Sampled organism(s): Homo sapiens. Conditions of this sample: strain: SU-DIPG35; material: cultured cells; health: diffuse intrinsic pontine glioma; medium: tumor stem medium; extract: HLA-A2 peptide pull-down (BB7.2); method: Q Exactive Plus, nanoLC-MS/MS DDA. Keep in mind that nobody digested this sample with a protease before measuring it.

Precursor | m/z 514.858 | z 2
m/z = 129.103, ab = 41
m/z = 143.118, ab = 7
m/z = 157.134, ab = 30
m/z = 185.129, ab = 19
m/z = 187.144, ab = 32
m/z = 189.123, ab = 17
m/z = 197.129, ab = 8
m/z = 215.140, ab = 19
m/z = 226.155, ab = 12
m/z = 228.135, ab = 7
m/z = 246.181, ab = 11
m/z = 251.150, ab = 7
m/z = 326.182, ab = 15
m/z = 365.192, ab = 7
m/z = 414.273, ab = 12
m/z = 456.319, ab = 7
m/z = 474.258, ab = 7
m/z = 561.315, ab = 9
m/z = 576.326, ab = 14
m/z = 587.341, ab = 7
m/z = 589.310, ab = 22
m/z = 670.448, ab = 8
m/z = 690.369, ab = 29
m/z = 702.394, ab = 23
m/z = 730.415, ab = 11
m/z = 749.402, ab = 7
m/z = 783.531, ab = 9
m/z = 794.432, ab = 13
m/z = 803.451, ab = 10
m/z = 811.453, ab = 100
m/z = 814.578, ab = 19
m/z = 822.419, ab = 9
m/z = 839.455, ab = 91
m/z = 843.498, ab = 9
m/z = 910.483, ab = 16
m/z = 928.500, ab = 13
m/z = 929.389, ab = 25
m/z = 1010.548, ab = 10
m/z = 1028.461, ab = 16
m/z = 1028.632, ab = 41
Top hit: TLLKTIIKV
Confidence: fairly high
Chemical formula: C49H93N11O12
Explained intensity: 15%
Bonds covered: 4 of 8
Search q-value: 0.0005
From protein: Coiled-coil and C2 domain-containing protein 2A (CC2D2A, Q9P2K1)
Precursor neutral mass: 1027.701 Da
Identified fragments: 187.14 (a2); 197.13 (b2-H2O); 215.14 (b2); 246.18 (y2); 456.32 (b4); 670.45 (b6); 783.53 (b7); 814.58 (y7)